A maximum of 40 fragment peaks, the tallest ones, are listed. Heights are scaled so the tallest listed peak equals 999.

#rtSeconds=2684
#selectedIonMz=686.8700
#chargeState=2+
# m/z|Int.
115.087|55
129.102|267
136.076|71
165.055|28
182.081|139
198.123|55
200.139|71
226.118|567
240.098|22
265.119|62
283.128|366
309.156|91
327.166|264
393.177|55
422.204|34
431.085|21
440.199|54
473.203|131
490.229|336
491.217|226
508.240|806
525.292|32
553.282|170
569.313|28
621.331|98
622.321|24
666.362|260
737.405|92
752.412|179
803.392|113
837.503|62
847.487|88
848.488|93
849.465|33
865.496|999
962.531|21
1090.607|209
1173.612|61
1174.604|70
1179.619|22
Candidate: KAPGGPMLLPQTY
Confidence: secure
Lower-ranked matches: none found
Modified residues: none; Bond coverage: 5 of 12; Neutral mass: 1371.725 Da; Residues whose order the peaks leave open: K1-A2, P3-L8, P10-Q11
Labelled peaks: Imm-Y = 136.08, y(1) = 182.08, int. PQ-CO = 198.12, b(2) = 200.14, int. PQ = 226.12, y(2)-H2O = 265.12, y(2) = 283.13, int. PGGP = 309.16, int. PQT = 327.17, y(3)-H2O = 393.18, int. PGGPM = 440.20, y(4)-H2O = 490.23, y(4)-NH3 = 491.22, y(4) = 508.24, int. PGGPML = 553.28, b(8) = 752.41, a(9) = 837.50, b(9)-H2O = 847.49, b(9)-H2O 13C = 848.49, b(9) = 865.50, b(11) = 1090.61

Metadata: In terms of species, the sample is from Homo sapiens. The technique used to fragment the peptides was HCD.